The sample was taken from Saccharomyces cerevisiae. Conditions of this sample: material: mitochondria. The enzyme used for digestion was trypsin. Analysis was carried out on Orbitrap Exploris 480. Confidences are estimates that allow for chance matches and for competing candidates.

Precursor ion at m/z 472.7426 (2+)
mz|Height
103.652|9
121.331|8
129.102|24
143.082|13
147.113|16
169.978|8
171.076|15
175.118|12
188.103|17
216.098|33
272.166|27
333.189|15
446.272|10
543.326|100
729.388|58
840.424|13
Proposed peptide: NTGEPLGTR
ID confidence: near certain, 99%
Competing matches: n/a
Mods: none
Molecular formula: C38H65N13O15
Calculated mass: 943.4723 Da
Precursor mass error: -1.8 ppm
Matched intensity: 72%
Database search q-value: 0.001
From protein: Large ribosomal subunit protein uL14m (MRPL38, P35996)
Location: 102-110
Measured neutral mass: 943.471 Da
Explained peaks: y5 543.326, y7 729.388, b2 216.098, y5^2 272.166, a2 188.103, y3 333.189, y1 175.118, y4 446.272